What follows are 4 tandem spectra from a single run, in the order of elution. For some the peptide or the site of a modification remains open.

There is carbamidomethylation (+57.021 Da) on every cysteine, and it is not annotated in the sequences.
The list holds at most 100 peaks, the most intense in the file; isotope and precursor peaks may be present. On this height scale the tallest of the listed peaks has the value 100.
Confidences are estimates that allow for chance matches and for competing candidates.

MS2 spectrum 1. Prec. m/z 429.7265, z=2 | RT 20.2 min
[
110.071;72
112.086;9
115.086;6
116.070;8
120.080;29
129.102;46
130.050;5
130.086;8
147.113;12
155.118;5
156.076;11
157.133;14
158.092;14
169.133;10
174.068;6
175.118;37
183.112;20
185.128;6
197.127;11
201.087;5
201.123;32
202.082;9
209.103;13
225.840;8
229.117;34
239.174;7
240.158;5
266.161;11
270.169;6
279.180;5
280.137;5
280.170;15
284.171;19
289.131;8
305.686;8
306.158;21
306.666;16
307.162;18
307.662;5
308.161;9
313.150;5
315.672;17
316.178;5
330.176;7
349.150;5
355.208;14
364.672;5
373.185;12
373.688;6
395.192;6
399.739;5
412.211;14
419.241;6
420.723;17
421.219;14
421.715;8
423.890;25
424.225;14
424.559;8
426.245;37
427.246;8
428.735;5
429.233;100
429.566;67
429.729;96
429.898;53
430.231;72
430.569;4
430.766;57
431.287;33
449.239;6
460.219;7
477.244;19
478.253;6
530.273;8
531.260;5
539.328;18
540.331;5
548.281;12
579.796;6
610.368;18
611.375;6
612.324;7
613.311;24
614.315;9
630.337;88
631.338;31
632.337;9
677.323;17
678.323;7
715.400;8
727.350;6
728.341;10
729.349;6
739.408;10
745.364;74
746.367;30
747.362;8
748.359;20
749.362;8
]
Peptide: LDQT(-18.01)IMR
Probability: 90%
Next best: none close
Annotated peaks:
ion	m/z
imm. R-17	112.086
y1-17	158.092
y1	175.118
a2	201.123
b2	229.117
y2-17	289.131
y2	306.158
y5-18(2+)	306.666
y5(2+)	315.672
y6-17(2+)	364.672
y6(2+)	373.185
y6(2+) 13C	373.688
y3	419.241
parent-18(2+)	420.723
parent(2+)	429.729
parent(2+) 13C	430.231
y5-18	612.324
y5-17	613.311
y5-17 13C	614.315
y5	630.337
y5 13C	631.338
y5 13C2	632.337
y6-18	727.350
y6-17	728.341
y6-17 13C	729.349
y6	745.364
y6 13C	746.367

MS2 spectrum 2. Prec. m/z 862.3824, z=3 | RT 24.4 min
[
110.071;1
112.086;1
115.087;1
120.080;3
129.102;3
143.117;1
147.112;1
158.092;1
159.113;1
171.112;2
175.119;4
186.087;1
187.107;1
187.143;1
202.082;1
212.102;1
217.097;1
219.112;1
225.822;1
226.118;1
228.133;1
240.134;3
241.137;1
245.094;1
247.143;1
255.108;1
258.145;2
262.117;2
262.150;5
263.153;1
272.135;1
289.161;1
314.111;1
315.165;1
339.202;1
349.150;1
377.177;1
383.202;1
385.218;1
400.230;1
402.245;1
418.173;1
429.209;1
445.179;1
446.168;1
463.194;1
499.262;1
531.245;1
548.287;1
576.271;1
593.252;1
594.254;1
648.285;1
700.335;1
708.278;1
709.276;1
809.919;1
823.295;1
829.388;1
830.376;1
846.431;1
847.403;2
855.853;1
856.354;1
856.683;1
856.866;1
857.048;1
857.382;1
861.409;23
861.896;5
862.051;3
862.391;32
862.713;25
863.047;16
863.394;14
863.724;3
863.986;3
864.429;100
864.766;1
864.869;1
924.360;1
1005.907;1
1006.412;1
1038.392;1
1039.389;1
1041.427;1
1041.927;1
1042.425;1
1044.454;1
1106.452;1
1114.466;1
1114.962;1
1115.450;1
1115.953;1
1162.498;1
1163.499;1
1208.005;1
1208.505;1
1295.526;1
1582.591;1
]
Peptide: VASVFANADKGDDEKNTDN(+0.98)SEDSR
Probability: 70%
Next best: VASVFANADKGDDEKNTDNSEDSR via the M+1 peak (prob. 15%)
Annotated peaks (best match):
ion	m/z
imm. R-17	112.086
imm. F	120.080
a2	143.117
y1-17	158.092
b2	171.112
y1	175.119
b3-18	240.134
b3-18 13C	241.137
b3	258.145
y2	262.150
y2 13C	263.153
b4-18	339.202
y3	377.177
y5	593.252
y5 13C	594.254
y6	708.278
y6 13C	709.276
y15(2+)	855.853
y15(2+) 13C	856.354
y8	924.360
y18(2+)	1005.907
y18(2+) 13C	1006.412
y9	1038.392
y9 13C	1039.389
y19(2+)	1041.427
y19(2+) 13C	1041.927
y19(2+) 13C2	1042.425
y20-17(2+)	1106.452
y20(2+)	1114.962
b22(2+)	1162.498
y22(2+)	1208.005
y22(2+) 13C	1208.505
y11	1295.526

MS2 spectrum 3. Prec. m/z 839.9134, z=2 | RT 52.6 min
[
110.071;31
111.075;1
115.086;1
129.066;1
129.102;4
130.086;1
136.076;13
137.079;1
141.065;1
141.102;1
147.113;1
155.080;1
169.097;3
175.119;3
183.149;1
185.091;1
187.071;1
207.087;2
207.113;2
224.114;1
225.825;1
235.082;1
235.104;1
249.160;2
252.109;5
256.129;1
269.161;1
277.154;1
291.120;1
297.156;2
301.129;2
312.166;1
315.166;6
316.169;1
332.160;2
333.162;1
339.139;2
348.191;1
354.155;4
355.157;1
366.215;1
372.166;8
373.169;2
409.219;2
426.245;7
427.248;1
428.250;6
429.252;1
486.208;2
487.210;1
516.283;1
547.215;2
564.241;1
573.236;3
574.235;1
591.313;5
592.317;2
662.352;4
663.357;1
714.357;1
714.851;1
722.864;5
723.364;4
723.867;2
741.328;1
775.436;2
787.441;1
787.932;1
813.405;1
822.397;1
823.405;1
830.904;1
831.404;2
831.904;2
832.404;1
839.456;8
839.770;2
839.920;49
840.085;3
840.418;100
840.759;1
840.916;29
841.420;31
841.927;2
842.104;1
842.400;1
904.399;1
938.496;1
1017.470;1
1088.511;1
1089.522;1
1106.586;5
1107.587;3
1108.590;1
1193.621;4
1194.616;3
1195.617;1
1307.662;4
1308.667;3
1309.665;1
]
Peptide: AYHNSPAYLAYIN(-17.03)AK
Probability: 75%
Next best: none close
Annotated peaks:
ion	m/z
imm. H	110.071
imm. H 13C	111.075
y1-18	129.102
y1-17	130.086
imm. Y	136.076
imm. Y 13C	137.079
int. PA-28	141.102
y1	147.113
int. PA	169.097
int. SP	185.091
a2	207.113
int. HN-28	224.114
b2	235.104
int. YL-28	249.160
int. HN	252.109
int. SPA	256.129
int. YL	277.154
y3-18	297.156
int. YH	301.129
y3	315.166
y3 13C	316.169
int. PAY	332.160
int. PAY 13C	333.162
int. HNS	339.139
int. AYL	348.191
b3-18	354.155
b3-18 13C	355.157
b3	372.166
b3 13C	373.169
y4	428.250
y4 13C	429.252
b4	486.208
b4 13C	487.210
int. PAYLA	516.283
b5	573.236
b5 13C	574.235
y5	591.313
y5 13C	592.317
y6	662.352
y6 13C	663.357
y13-17(2+)	714.357
y13(2+)	722.864
y13(2+) 13C	723.364
y13(2+) 13C2	723.867
b7	741.328
y7	775.436
parent-18(2+)	830.904
parent-17(2+)	831.404
parent-17(2+) 13C	831.904
parent-17(2+) 13C2	832.404
parent(2+)	839.920
b8	904.399
y8	938.496
b9	1017.470
b10	1088.511
b10 13C	1089.522
y10	1106.586
y10 13C	1107.587
y10 13C2	1108.590
y11	1193.621
y11 13C	1194.616
y11 13C2	1195.617
y12	1307.662
y12 13C	1308.667
y12 13C2	1309.665

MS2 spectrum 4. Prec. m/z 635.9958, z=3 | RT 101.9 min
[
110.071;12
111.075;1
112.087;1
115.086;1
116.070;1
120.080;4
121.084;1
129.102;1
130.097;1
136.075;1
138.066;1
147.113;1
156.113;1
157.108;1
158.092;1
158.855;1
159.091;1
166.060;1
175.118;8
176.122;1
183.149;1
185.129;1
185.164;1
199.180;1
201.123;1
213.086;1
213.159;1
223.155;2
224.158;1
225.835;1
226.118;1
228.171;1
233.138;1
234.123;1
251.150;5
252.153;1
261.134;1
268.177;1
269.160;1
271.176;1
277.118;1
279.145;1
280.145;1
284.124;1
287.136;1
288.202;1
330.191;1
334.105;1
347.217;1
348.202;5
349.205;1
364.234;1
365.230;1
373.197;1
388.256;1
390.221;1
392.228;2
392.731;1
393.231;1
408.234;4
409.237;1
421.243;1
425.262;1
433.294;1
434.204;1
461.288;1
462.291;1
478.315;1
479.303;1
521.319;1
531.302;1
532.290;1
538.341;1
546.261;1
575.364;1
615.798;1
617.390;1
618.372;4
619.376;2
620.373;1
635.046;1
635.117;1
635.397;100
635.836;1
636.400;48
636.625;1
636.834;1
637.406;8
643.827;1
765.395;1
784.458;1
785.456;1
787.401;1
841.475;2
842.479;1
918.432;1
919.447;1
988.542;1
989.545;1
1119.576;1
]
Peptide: LVSMDIQMFGPDALAAVK
Probability: 99%
Next best: none close
Annotated peaks:
ion	m/z
imm. F	120.080
imm. F 13C	121.084
y1-18	129.102
y1	147.113
a2	185.164
b2	213.159
y2-18	228.171
y4	388.256
y9(2+)	421.243
b5	546.261
y8	784.458
y8 13C	785.456
b7	787.401
y9	841.475
y9 13C	842.479
b8	918.432
y10	988.542
y10 13C	989.545
y11	1119.576

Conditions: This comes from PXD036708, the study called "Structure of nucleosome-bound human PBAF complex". The sample was taken from Homo sapiens. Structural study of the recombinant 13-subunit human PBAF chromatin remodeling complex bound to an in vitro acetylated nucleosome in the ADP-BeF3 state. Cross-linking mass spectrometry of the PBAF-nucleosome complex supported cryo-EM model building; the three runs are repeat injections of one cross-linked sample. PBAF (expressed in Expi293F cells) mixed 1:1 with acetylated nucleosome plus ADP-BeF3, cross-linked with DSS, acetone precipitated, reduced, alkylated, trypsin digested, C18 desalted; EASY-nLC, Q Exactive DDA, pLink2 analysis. Recorded for this sample: strain: Expi293F; material: purified recombinant PBAF complex bound to acetylated nucleosome; treatment: DSS cross-linking with ADP-BeF3. The digestion used trypsin. Instrument used: Q Exactive. Fragmentation used: HCD.